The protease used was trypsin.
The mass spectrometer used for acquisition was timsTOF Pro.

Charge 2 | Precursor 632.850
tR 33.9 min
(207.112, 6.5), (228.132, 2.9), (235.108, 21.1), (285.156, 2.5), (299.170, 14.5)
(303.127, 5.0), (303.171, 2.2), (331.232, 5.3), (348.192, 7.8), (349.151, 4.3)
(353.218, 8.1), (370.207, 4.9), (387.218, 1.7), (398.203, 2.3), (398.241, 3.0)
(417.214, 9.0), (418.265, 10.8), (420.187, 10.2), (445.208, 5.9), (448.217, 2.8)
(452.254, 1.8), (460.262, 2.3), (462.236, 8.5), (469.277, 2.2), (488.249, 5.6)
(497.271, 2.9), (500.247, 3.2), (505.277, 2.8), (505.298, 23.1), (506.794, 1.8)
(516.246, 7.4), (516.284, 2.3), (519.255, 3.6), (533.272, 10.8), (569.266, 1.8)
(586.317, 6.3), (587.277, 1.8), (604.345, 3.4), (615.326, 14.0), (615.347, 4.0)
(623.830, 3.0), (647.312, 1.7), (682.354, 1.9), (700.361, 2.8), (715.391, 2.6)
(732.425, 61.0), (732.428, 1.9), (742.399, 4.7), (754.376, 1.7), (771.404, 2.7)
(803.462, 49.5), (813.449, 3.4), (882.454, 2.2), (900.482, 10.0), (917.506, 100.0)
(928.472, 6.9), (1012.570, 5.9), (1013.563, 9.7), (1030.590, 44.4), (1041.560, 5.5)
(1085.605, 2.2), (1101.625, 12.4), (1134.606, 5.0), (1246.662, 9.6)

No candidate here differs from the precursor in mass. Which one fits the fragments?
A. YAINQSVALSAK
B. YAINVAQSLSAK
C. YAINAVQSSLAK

C fits best.

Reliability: 0.99
Ion assignments: 917.506 -> y9 | 732.425 -> y7 | 803.462 -> y8 | 1030.590 -> y10 | 505.298 -> y5 | 235.108 -> b2 | 299.170 -> internal AIN | 1101.625 -> y11 | 533.272 -> b5 | 418.265 -> y4 | 900.482 -> y9-NH3 | 1013.563 -> y10-NH3 | 462.236 -> b4 | 348.192 -> b3 | 516.246 -> b5-NH3 | 207.112 -> a2 | 1012.570 -> y10-H2O | 445.208 -> b4-NH3 | 331.232 -> y3 | 303.127 -> internal QSS | 370.207 -> internal AINA | 615.347 -> y6-H2O | 398.241 -> internal INAV | 228.132 -> internal IN | 505.277 -> a5 | 285.156 -> internal NAV | 506.794 -> y10-H2O++